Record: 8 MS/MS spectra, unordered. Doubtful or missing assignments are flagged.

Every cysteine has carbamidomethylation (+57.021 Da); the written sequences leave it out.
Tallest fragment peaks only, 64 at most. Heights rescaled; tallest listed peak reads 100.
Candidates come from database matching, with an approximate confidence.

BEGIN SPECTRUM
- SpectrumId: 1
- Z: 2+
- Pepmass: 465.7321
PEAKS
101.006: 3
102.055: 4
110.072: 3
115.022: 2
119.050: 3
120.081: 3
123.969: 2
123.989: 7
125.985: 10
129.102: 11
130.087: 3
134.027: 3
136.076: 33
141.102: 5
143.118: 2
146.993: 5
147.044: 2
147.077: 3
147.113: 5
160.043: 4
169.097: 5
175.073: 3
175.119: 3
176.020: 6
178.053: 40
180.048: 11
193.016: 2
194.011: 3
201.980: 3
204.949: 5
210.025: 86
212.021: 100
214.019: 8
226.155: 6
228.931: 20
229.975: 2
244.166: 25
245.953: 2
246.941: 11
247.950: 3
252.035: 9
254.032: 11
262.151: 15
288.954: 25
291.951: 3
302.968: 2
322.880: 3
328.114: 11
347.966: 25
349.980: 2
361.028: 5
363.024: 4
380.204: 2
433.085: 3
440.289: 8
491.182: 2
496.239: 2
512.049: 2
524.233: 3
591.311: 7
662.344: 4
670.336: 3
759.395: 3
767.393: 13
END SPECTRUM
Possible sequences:
1. YPDDPVPK | strong
Elemental formula: C43H63N9O14; Error: +0.2 ppm; Order not fixed by the main ion series: P5-V6
What each peak is:
mz,ion
129.102,y1-H2O
130.087,y1-NH3
136.076,immonium Y
147.113,y1
226.155,y2-H2O
244.166,y2
440.289,y4
491.182,b4
670.336,y6
767.393,y7

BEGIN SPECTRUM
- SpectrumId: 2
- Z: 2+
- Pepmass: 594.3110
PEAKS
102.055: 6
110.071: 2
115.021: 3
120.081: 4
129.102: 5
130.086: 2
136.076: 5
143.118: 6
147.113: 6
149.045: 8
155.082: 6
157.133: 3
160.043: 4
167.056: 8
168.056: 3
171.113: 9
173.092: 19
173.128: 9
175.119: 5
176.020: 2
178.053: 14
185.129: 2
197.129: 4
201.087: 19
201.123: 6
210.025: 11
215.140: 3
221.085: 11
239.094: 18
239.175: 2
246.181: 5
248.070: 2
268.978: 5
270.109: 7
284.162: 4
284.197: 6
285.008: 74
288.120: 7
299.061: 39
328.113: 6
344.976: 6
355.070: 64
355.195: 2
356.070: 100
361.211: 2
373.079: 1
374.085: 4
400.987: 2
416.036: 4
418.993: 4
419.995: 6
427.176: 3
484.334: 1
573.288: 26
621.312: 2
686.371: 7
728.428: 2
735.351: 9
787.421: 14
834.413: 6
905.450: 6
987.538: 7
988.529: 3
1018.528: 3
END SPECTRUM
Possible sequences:
1. AESLTLPDDVK | very strong
Elemental formula: C51H86N12O20; Error: -0.6 ppm; Order not fixed by the main ion series: A1-E2, P7-D8
What each peak is:
mz,ion
102.055,immonium E
129.102,y1-H2O
130.086,y1-NH3
147.113,y1
173.092,a2
201.087,b2
246.181,y2
270.109,b3-H2O
288.120,b3
361.211,y3
573.288,y5
686.371,y6
787.421,y7
987.538,y9

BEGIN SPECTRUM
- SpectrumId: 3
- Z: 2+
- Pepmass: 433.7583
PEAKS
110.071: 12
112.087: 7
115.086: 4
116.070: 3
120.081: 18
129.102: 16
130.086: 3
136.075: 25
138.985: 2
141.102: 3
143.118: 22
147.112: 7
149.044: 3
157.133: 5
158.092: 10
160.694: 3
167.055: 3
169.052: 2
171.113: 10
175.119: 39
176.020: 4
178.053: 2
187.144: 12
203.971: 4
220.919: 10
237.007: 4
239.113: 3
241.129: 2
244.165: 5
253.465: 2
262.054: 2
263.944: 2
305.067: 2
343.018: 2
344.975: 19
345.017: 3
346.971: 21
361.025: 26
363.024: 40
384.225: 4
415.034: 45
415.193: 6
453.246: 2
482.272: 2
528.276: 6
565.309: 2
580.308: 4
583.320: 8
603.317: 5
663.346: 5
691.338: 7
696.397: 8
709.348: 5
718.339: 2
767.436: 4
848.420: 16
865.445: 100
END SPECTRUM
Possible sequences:
1. VAITHTPK | strong
Elemental formula: C39H67N11O11; Error: -0.1 ppm; Order not fixed by the main ion series: H5-T6
What each peak is:
mz,ion
110.071,immonium H
129.102,y1-H2O
130.086,y1-NH3
143.118,a2
147.112,y1
171.113,b2
244.165,y2
384.225,y7^2
482.272,y4
565.309,y5-H2O
583.320,y5
696.397,y6
767.436,y7

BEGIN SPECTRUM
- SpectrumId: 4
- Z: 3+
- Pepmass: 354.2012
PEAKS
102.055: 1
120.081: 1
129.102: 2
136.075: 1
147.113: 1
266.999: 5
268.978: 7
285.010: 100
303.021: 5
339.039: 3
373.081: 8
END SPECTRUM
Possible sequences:
1. KIAELETEK | weak
What each peak is:
mz,ion
102.055,immonium E
129.102,y1-H2O
147.113,y1

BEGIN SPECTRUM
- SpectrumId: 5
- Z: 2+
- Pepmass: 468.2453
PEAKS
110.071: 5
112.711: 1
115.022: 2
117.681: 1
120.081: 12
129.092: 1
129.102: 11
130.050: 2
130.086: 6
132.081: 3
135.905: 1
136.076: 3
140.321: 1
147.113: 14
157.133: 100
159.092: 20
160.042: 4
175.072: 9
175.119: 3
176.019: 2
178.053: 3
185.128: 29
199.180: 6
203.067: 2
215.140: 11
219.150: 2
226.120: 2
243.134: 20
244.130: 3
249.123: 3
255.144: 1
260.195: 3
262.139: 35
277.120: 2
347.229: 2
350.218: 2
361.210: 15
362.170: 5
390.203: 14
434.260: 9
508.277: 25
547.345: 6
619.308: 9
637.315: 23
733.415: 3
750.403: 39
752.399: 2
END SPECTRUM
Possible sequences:
1. DSWISSLK | very strong
Elemental formula: C42H66N10O14; Error: +0.1 ppm; Protein: Dynein axonemal heavy chain 1 (DNAH1, Q9P2D7); Protein positions: 559-566; Order not fixed by the main ion series: D1-S2
What each peak is:
mz,ion
129.102,y1-H2O
130.086,y1-NH3
147.113,y1
159.092,immonium W
175.072,a2
203.067,b2
260.195,y2
347.229,y3
434.260,y4
547.345,y5
733.415,y6

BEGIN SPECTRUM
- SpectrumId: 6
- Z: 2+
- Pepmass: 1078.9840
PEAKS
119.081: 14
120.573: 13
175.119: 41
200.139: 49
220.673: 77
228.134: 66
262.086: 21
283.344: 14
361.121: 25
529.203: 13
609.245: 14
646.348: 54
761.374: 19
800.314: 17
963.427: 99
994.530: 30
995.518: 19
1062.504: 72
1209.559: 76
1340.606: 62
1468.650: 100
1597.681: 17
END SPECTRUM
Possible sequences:
1. NLTCAEGAMFVSDDSALAER | strong
Elemental formula: C88H141N25O34S2; Error: +0.9 ppm; Order not fixed by the main ion series: N1-L2, T3-A5, G7-A8, S12-D13, S15-E19
What each peak is:
mz,ion
175.119,y1
200.139,a2
228.134,b2
262.086,internal-TC
646.348,y6
761.374,y7
800.314,b8-NH3
963.427,y9
1062.504,y10
1209.559,y11
1340.606,y12
1468.650,y14
1597.681,y15

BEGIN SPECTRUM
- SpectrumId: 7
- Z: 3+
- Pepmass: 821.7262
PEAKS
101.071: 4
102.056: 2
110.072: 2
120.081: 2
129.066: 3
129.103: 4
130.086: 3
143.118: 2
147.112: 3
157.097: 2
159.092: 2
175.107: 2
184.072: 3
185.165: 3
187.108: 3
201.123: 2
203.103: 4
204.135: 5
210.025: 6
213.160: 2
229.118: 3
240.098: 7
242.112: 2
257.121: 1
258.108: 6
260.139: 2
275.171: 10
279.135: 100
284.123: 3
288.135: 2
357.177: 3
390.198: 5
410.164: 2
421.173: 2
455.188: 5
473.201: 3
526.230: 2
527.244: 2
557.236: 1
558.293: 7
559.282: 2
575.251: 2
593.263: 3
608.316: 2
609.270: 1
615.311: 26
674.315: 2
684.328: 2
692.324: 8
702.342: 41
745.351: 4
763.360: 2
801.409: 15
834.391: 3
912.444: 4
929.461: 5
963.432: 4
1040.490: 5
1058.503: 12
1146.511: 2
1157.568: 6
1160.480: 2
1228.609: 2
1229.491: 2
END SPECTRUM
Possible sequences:
1. TTGFDAVAAEGGSAAVEQVSGPADAGK | very strong
Elemental formula: C103H163N29O41; Error: +0.3 ppm; Order not fixed by the main ion series: G3-A6, G11-A14, P22-A23
What each peak is:
mz,ion
101.071,immonium Q
102.056,immonium E
120.081,immonium F
129.066,internal-AG
129.103,y1-H2O
130.086,y1-NH3
147.112,y1
175.107,a2
187.108,y2-NH3
201.123,internal-VE-CO
203.103,b2
204.135,y2
229.118,internal-VE
240.098,internal-EQ-H2O
242.112,b3-H2O
258.108,internal-EQ
275.171,y3
284.123,internal-PAD
357.177,internal-VEQ
390.198,y4
421.173,internal-TGFD
558.293,y6
575.251,b6-H2O
593.263,b6
615.311,y7
674.315,b7-H2O
684.328,y8-H2O
692.324,b7
702.342,y8
745.351,b8-H2O
763.360,b8
801.409,y9
834.391,b9
912.444,y10-NH3
929.461,y10
963.432,b10
1040.490,y11-H2O
1058.503,y11
1146.511,b13-H2O
1157.568,y12
1228.609,y13

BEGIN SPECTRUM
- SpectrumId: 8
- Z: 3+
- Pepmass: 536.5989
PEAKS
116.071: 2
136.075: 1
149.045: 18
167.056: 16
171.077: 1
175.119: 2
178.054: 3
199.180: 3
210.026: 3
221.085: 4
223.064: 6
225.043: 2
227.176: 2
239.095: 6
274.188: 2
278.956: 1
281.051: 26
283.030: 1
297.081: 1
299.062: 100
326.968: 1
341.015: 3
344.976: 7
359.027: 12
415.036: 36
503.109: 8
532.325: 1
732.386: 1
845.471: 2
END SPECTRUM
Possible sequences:
1. STEGSISYNHPFIR | weak
What each peak is:
mz,ion
136.075,immonium Y
171.077,b2-H2O
175.119,y1
532.325,y4

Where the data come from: Proteolysis: trypsin. The spectra were recorded on Orbitrap Fusion. Note that fragments of known charge are reported as if singly charged.